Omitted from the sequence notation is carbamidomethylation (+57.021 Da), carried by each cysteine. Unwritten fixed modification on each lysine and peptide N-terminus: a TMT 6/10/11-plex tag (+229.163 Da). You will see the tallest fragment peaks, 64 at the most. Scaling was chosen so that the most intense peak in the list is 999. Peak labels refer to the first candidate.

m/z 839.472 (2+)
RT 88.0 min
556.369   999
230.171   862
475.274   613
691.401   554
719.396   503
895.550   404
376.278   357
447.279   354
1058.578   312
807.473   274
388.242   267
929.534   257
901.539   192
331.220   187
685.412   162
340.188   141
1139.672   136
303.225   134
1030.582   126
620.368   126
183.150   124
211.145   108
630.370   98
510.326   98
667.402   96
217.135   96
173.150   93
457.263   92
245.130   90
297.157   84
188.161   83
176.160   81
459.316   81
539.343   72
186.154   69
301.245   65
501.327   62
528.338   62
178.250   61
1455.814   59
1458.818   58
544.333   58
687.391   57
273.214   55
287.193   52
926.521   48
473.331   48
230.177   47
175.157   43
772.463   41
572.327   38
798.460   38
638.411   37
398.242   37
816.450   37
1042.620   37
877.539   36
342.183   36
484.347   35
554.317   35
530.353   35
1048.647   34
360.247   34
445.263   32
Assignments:
y1+ +K	376.278
y3+ +PM[Oxidation]	620.368
b1+ +T	331.220
b2+ +G	388.242
b3+ +S	475.274
b4+ +P	572.327
b5+ +F	719.396
b6+ +P	816.450
b7+ +L	929.534
b8+ +E	1058.578
y2-CH4SO+	459.316
y3-CH4SO+	556.369
y4-CH4SO+	685.412
y6-CH4SO+	895.550
y7-CH4SO+	1042.620
y8-CH4SO+	1139.672
b3-H2O+	457.263
b4-H2O+	554.317
a1+	303.225
a2+	360.247
a3+	447.279
a4+	544.333
a5+	691.401
a7+	901.539
a8+	1030.582
p-CH4SO++	807.473
internal PLE	340.188
internal PFP	342.183
intact tag	230.171
What it could be:
- TGSPFPLEPM[Oxidation]K, 0.99
Modifications: oxidation on M10 | Formula: C71[13C]8H126N14[15N]2O21S | Intensity explained: 77% | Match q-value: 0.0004 | Order not fixed by the main ion series: P9-M10

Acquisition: Biological source: Desulfitobacterium hafniense DCB-2. The sample: strain: DCB-2; material: cells; extract: OFF-Gel peptide fraction; fraction: 07. The protease used was trypsin. The fragmentation method was HCD, and the measurements were made on Orbitrap Fusion Lumos.